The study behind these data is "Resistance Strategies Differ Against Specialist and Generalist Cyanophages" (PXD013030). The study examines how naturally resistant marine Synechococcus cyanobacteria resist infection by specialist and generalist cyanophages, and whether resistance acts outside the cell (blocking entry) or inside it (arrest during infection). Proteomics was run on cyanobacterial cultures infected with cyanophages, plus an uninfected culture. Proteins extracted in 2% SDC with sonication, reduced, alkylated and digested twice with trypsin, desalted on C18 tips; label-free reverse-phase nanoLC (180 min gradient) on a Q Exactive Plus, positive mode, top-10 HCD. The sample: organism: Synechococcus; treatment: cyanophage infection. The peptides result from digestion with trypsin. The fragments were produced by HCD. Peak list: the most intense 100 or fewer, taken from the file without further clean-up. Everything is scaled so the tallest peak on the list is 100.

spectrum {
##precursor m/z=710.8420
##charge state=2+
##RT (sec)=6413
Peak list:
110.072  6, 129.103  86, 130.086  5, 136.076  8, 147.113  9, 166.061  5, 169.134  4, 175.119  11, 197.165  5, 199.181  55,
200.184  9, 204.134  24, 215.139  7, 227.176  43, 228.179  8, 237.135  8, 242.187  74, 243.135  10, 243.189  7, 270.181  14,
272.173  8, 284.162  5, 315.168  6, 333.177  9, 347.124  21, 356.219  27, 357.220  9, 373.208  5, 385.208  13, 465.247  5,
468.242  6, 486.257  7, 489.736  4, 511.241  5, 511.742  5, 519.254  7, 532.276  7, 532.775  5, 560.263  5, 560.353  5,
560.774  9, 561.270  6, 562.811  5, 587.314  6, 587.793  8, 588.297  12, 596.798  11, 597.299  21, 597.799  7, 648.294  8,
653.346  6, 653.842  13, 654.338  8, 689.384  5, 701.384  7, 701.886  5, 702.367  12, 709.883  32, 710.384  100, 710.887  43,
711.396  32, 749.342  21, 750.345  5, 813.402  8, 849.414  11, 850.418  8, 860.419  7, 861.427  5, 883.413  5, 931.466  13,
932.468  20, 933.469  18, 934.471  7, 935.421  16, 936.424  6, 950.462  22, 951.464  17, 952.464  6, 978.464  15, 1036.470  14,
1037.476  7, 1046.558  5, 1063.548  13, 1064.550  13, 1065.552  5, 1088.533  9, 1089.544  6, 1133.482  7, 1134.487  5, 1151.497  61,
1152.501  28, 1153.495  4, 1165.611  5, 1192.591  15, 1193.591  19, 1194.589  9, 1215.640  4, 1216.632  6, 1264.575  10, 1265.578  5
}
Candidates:
1) (+57.02)-VIDTWTETNER (confidence 70%)
Peak annotations:
y1 175.119
y4 519.254
y5 648.294
y6 749.342
y7 935.421
y8 1036.470
y9 1151.497
y10 1264.575
b2 270.181
b3 385.208
b4 486.257
y9-H2O 1133.482
b4-H2O 468.242
a1 129.103
a2 242.187
a2 M+1 243.189
y6 M+1 750.345
y7 M+1 936.424
y8 M+1 1037.476
y9-H2O M+1 1134.487
y9 M+1 1152.501
y9 M+2 1153.495
y10 M+1 1265.578